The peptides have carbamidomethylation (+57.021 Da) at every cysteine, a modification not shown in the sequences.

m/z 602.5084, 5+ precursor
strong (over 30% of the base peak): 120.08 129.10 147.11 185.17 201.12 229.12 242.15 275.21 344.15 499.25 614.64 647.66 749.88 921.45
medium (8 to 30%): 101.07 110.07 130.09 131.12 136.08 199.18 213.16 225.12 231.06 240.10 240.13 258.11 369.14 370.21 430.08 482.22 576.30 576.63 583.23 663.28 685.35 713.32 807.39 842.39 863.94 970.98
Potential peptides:
1) LQQELDDLLVDLDHQRQSACNLEKK | 0.99
Modified residues: only the fixed ones | Chemical formula: C126H210N38O45S | Explained intensity: 82% | Protein: Myosin-9 (MYH9, P35579) | Location: 1418-1442 | Order taken from the database: L1-Q2, L5-D7, H14-E23
Explained peaks:
- 129.10: y1-H2O
- 185.17: int LV-CO
- 921.45: y15(2+)
- 201.12: int LD-CO
- 147.11: y1
- 242.15: b2
- 275.21: y2
- 647.66: y16(3+)
- 344.15: int LDD
- 749.88: y12(2+)
- 229.12: int LD
- 614.64: y15(3+)
- 499.25: b4
- 130.09: y1-NH3
- 842.39: b7
- 807.39: y13(2+)
- 970.98: y16(2+)
- 258.11: int QE
- 863.94: y14(2+)
- 110.07: imm(H)
- 225.12: b2-NH3
- 370.21: b3
- 576.63: y14(3+) 13C
- 240.10: int QE-H2O
- 685.35: y17(3+)
- 213.16: int LV
- 231.06: int DD
- 576.30: y14(3+)
- 482.22: b4-NH3
- 101.07: imm(Q)

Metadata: Organism of origin: Homo sapiens. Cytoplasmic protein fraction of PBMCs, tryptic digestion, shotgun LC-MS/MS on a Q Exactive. Sample details: material: peripheral blood mononuclear cells; treatment: inflammatory stimulation; extract: cytoplasmic protein fraction; method: Q Exactive, shotgun LC-MS/MS. Cleaved with trypsin. The method of fragmentation was HCD.